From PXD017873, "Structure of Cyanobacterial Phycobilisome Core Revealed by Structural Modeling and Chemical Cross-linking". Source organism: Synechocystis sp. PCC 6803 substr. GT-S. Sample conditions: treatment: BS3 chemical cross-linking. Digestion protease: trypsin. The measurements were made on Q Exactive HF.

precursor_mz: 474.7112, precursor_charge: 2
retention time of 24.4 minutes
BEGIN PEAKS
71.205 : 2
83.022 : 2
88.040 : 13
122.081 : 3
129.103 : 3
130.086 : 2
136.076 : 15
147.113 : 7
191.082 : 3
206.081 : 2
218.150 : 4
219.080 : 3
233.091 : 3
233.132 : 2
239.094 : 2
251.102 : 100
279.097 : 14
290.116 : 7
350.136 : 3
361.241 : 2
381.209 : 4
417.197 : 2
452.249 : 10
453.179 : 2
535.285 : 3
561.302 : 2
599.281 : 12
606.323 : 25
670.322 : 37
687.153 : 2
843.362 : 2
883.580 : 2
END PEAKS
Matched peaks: a1 88.040 | y1-H2O 129.103 | y1-NH3 130.086 | Imm-Y 136.076 | y1 147.113 | y2 218.150 | int AM(ox) 219.080 | a2 251.102 | b2 279.097 | int AM(ox)A 290.116 | b3 350.136 | y3 381.209 | y7^2 417.197 | y4 452.249 | int YAM(ox)A 453.179 | y5-CH4SO 535.285 | y5 599.281 | y6-CH4SO 606.323 | y6 670.322
Sequences that fit:
  DYAM(ox)AYAK 99%
Calculated mass: 947.4059 Da | Precursor mass error: +2.1 ppm | Backbone bonds with an ion: 7 of 7 | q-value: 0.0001 | Organism: Synechocystis sp. | Measured neutral mass: 947.408 Da | Order not fixed by the main ion series: none